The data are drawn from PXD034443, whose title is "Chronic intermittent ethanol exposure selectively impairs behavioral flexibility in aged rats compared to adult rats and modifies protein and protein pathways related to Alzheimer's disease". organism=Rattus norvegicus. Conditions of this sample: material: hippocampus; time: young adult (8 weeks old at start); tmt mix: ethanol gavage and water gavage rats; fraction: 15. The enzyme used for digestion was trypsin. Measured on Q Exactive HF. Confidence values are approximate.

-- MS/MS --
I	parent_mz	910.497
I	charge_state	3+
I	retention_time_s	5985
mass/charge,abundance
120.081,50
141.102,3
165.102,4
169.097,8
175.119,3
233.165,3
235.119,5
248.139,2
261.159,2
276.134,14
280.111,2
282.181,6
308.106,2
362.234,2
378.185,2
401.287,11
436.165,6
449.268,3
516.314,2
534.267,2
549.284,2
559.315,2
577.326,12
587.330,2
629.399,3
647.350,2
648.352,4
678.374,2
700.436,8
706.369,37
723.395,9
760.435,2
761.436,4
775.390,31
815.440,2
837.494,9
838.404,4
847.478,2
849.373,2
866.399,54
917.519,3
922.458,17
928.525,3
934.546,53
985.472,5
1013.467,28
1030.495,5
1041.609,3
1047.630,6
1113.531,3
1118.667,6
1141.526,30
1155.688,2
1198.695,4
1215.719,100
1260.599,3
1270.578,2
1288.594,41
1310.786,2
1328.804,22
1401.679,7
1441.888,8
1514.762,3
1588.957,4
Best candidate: (tmtpro)-GSQEC(cam)FQFILPALPHAIDLLR - near certain
Mods: a TMTpro tag on the N-terminus and carbamidomethylation on C5; Molecular formula: C119[13C]7H198N30[15N]2O33S; Theoretical neutral mass: 2728.4695 Da; Intensity explained: 87%; Source protein: Gephyrin (Gphn, Q03555); Taxon: Rattus norvegicus; Neutral mass: 2728.469 Da
Annotated peaks: 1215.719 is y11, 866.399 is b5, 934.546 is y8, 120.081 is immonium F, 1288.594 is b8, 706.369 is b4, 1141.526 is b7, 1013.467 is b6, 1328.804 is y12, 276.134 is internal FQ, 577.326 is b3, 401.287 is y3, 837.494 is y7, 169.097 is internal PA, 700.436 is y6, 1441.888 is y13, 1401.679 is b9, 1047.630 is y9, 1118.667 is y10, 436.165 is internal C(cam)FQ, 282.181 is internal LPA, 985.472 is a6, 235.119 is internal PH, 1588.957 is y14, 838.404 is a5, 1198.695 is y11-NH3, 175.119 is y1, 1260.599 is a8, 141.102 is internal PA-CO, 1113.531 is a7, 629.399 is y5, 233.165 is internal FI-CO, 449.268 is b2, 1514.762 is b10, 917.519 is y8-NH3, 534.267 is internal PHAID, 678.374 is a4, 1270.578 is b8-H2O, 248.139 is internal FQ-CO, 280.111 is internal C(cam)F-CO, 587.330 is internal PALPHA, 362.234 is b1, 1310.786 is y12-H2O, 261.159 is internal FI, 559.315 is b3-H2O, 516.314 is y4, 849.373 is b5-NH3, 647.350 is internal PHAIDL, 308.106 is internal C(cam)F